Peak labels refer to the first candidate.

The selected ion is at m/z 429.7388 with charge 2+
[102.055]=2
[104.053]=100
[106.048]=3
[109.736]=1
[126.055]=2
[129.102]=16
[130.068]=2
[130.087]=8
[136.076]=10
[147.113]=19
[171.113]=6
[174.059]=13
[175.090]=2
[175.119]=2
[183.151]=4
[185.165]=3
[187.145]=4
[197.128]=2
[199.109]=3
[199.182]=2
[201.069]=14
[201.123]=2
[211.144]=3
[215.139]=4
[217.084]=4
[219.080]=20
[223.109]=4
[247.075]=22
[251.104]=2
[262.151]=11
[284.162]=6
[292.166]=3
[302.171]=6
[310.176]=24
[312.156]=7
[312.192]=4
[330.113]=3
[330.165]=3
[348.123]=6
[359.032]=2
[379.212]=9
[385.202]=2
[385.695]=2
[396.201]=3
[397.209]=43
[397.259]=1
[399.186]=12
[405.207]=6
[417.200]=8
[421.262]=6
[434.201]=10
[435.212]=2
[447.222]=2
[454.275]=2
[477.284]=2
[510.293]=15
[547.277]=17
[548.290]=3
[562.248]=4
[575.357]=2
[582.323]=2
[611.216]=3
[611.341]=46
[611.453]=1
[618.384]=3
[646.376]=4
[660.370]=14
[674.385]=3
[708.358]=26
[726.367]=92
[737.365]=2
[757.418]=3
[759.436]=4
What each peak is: 175.119 [y(1) +R], 262.151 [y(2) +S], 434.201 [y(4) +GD], 547.277 [y(5) +L], 660.370 [y(6) +L], 757.418 [y(7) +P], 379.212 [y(7)++], 199.109 [b(2) +TP], 312.192 [b(3) +L], 171.113 [a(2)]
Shortlist: {"TPLLGDSR": "90%"}
Precursor error: +2.8 ppm
Bond coverage: 6 of 7
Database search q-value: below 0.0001
Precursor neutral mass: 857.463 Da
Order not shown by the fragments: G5-D6
Probable co-eluting peptide: MDTLSYK/2 at m/z 429.21, with 147.113 [y(1)], 247.075 [b(2)], 310.176 [y(2)], 348.123 [b(3)], 397.209 [y(3)], 510.293 [y(4)], 611.341 [y(5)], 726.367 [y(6)]

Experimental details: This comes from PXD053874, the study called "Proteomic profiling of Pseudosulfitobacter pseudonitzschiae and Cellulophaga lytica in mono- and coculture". Organisms in this study: Cellulophaga lytica and Pseudosulfitobacter pseudonitzschiae. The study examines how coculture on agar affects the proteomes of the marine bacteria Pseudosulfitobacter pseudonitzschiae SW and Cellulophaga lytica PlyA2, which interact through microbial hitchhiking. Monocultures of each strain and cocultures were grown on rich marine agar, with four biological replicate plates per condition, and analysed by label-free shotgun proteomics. Recorded for this sample: material: cells from agar colonies; medium: RMAR agar (1.2% agar). Proteins were subjected to digestion with trypsin. Peptides were fragmented with HCD and the spectra were recorded on Orbitrap Exploris 480.